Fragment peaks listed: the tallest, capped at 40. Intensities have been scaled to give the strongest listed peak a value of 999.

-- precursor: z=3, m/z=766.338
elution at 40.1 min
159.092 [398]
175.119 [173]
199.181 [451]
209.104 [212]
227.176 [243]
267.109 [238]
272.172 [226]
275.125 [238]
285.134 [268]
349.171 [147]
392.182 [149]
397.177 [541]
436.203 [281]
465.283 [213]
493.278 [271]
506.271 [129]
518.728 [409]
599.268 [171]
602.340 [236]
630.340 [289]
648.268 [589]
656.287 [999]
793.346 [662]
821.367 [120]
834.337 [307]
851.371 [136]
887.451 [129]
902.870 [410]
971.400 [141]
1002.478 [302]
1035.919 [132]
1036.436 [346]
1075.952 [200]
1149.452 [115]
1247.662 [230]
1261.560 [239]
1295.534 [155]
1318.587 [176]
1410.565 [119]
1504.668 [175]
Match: LLEHHAWDSGDGWHGYSSDK
Conf.: 99%
Could also be: none found
Modifications: none
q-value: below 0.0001
Organism: Mus musculus
Fragment assignments:
159.092 [398] "W immonium"
175.119 [173] "unknown"
199.181 [451] "a2"
209.104 [212] "int(HA)"
227.176 [243] "b2"
267.109 [238] "int(EH)"
272.172 [226] "unknown"
275.125 [238] "int(HH)"
285.134 [268] "unknown"
349.171 [147] "y3"
392.182 [149] "unknown"
397.177 [541] "y7^2+"
436.203 [281] "y4"
465.283 [213] "a4"
493.278 [271] "b4"
506.271 [129] "unknown"
518.728 [409] "y9^2+"
599.268 [171] "y5"
602.340 [236] "a5"
630.340 [289] "b5"
648.268 [589] "y12^2+"
656.287 [999] "y6"
793.346 [662] "y7"
821.367 [120] "b14^2+"
834.337 [307] "y15^2+"
851.371 [136] "unknown"
887.451 [129] "b7"
902.870 [410] "y16^2+"
971.400 [141] "y17^2+"
1002.478 [302] "b8"
1035.919 [132] "y18^2+"
1036.436 [346] "y9"
1075.952 [200] "b19^2+"
1149.452 [115] "unknown"
1247.662 [230] "unknown"
1261.560 [239] "b11"
1295.534 [155] "y12"
1318.587 [176] "b12"
1410.565 [119] "y13"
1504.668 [175] "b13"

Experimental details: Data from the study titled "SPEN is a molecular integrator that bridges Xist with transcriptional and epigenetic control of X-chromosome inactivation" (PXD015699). The biological material was derived from Mus musculus. The sample: material: nuclear extract; extract: GFP-trap immunoprecipitate. Cleaved with trypsin. Acquired on Q Exactive HF-X with HCD.